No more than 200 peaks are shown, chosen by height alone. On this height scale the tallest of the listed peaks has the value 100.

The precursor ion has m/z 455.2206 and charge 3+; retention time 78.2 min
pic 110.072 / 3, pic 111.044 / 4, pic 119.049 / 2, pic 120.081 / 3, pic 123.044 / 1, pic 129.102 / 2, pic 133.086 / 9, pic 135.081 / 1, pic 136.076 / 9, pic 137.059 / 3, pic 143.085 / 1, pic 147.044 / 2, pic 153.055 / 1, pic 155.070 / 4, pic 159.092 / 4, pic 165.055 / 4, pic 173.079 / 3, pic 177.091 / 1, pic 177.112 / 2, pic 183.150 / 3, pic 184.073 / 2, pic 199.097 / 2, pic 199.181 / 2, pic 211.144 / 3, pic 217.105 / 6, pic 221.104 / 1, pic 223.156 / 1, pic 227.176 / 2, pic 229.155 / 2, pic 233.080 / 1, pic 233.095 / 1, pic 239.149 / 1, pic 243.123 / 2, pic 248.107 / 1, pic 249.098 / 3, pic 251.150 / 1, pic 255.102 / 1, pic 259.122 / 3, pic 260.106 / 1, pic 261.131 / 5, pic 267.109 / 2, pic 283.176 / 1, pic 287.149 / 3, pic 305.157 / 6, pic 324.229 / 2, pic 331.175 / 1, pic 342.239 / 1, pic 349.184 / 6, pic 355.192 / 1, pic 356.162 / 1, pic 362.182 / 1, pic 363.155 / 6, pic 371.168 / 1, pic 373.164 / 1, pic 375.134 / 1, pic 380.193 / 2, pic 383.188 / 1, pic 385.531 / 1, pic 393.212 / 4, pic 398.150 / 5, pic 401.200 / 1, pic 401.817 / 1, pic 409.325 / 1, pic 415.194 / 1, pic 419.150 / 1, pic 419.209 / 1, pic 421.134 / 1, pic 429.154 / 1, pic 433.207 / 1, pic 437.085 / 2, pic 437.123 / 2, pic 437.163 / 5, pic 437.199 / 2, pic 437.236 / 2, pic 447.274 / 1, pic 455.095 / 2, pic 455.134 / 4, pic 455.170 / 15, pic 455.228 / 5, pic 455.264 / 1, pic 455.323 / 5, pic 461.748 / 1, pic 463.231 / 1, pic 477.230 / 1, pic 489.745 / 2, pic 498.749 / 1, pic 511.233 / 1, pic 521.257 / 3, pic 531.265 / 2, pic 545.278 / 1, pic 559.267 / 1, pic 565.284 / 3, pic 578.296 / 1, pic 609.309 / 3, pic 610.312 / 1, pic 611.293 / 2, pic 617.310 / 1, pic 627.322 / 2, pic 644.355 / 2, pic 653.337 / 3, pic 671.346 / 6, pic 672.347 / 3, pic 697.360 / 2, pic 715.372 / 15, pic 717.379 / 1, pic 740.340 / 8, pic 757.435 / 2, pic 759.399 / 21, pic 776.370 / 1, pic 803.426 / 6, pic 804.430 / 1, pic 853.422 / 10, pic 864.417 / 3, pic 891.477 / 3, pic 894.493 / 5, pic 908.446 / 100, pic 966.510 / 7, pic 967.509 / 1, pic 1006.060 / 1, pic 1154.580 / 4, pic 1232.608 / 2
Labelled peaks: 611.293 y4, 740.340 y5, 853.422 y6, 966.510 y7, 1232.608 y9, 398.150 b3, 511.233 b4, 498.749 b8^2+, 489.745 b8-18^2+, 233.095 a2, 110.072 imm(H), 136.076 imm(Y), 159.092 imm(W), 967.509 y7 isotope
Best match: MEHLLERSWY, 90%
Formula: C62H90N16O17S
Intensity explained: 13%
Cleavages seen: 6 of 9
Precursor neutral mass: 1362.640 Da
Residues whose order the peaks leave open: E2-H3, R7-S8, W9-Y10

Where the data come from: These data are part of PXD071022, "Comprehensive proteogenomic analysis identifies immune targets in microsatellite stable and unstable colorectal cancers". Species sampled: Homo sapiens. The sample: material: primary tumor tissue (sigmoid colon); clinical group: colon adenocarcinoma; extract: HLA class I peptides (W6/32 immunoprecipitation). The workflow contained no protease digestion step. The peptides were measured on Orbitrap Ascend.